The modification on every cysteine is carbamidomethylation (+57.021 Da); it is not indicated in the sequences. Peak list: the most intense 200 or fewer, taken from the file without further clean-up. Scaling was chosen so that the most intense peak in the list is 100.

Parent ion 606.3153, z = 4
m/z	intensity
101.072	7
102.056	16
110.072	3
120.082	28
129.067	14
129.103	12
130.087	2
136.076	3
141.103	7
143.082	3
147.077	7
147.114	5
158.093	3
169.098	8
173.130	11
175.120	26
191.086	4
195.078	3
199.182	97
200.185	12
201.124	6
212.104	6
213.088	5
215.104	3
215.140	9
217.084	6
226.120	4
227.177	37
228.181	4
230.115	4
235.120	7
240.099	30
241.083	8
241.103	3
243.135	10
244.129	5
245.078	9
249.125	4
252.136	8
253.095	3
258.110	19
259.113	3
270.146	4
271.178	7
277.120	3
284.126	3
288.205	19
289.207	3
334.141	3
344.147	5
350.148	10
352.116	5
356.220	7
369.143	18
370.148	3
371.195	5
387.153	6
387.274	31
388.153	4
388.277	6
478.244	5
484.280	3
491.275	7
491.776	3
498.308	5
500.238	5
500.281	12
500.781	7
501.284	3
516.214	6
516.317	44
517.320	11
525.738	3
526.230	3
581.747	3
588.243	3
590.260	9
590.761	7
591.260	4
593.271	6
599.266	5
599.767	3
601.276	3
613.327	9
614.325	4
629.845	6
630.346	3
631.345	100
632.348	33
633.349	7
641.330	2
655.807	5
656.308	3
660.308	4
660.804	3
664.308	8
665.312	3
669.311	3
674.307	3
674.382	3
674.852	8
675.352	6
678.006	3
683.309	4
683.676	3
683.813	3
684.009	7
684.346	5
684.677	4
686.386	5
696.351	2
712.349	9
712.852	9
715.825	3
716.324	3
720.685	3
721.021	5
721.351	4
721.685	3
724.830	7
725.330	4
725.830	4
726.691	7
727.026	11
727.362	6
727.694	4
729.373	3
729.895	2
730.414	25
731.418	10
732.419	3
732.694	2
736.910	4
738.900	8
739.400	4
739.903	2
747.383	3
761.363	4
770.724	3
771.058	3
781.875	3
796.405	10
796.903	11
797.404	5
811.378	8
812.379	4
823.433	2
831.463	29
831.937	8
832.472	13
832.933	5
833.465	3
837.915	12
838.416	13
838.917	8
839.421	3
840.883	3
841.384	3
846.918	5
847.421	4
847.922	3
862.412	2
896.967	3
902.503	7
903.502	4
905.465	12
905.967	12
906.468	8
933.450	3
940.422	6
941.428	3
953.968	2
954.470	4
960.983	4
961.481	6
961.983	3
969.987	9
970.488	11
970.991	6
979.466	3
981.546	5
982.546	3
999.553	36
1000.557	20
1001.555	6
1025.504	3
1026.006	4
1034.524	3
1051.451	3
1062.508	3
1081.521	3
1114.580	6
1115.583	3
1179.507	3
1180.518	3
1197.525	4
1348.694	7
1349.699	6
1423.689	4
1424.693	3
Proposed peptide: [Carbamyl]-Q[Deamidated]EFADVIVKPHDPATVDEVLR
Chance of being right: 0.99
Elemental formula: C107H168N28O36; Calculated mass: 2421.2176 Da; Matched intensity: 50%; Protein match: Cornulin (CRNN, Q9UBG3); Residues: 39-59; Measured neutral mass: 2421.232 Da; Order taken from the database: Q1-V8, P10-H11
Peak labels: 102.056: imm(E), 110.072: imm(H), 120.082: imm(F), 141.103: int(PA-CO), 158.093: y1-NH3, 169.098: int(PA), 173.130: int(TV-CO), 175.120: y1, 201.124: int(TV), 213.088: int(DP), 215.104: int(DV), 217.084: int(DE-CO), 235.120: int(PH), 245.078: int(DE), 249.125: int(EF-CO), 252.136: int(PAT-H2O), 253.095: int(HD), 270.146: int(PAT), 271.178: y2-NH3, 277.120: int(EF), 284.126: int(DPA), 288.205: y2, 289.207: y2 13C, 334.141: int(FAD), 344.147: int(VDE), 350.148: int(PHD), 387.274: y3, 388.277: y3 13C, 478.244: int(KPHD), 491.275: y9-H2O^2+, 491.776: y9-H2O^2+ 13C, 498.308: y4-H2O, 500.281: y9^2+, 500.781: y9^2+ 13C, 501.284: y9^2+ 13C2, 516.317: y4, 517.320: y4 13C, 631.345: y5, 632.348: y5 13C, 633.349: y5 13C2, 674.852: y12^2+, 675.352: y12^2+ 13C, 712.349: b12^2+, 712.852: b12^2+ 13C, 729.895: y13-H2O^2+, 730.414: y6, 731.418: y6 13C, 732.419: y6 13C2, 738.900: y13^2+, 739.400: y13^2+ 13C, 739.903: y13^2+ 13C2, 831.463: y7, 832.472: y7 13C, 837.915: b15-H2O^2+, 838.416: b15-H2O^2+ 13C, 838.917: b15-H2O^2+ 13C2, 839.421: b15-H2O^2+ 13C3, 846.918: b15^2+, 847.421: b15^2+ 13C, 847.922: b15^2+ 13C2, 902.503: y8, 903.502: y8 13C, 953.968: b17^2+, 954.470: b17^2+ 13C, 981.546: y9-H2O, 982.546: y9-H2O 13C, 999.553: y9, 1000.557: y9 13C, 1001.555: y9 13C2, 1114.580: y10, 1115.583: y10 13C, 1348.694: y12, 1349.699: y12 13C, 1423.689: b12, 1424.693: b12 13C

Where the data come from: The material is from Homo sapiens. Recorded for this sample: material: saliva; clinical group: healthy; fraction: 4. The experiment used HCD for fragmentation.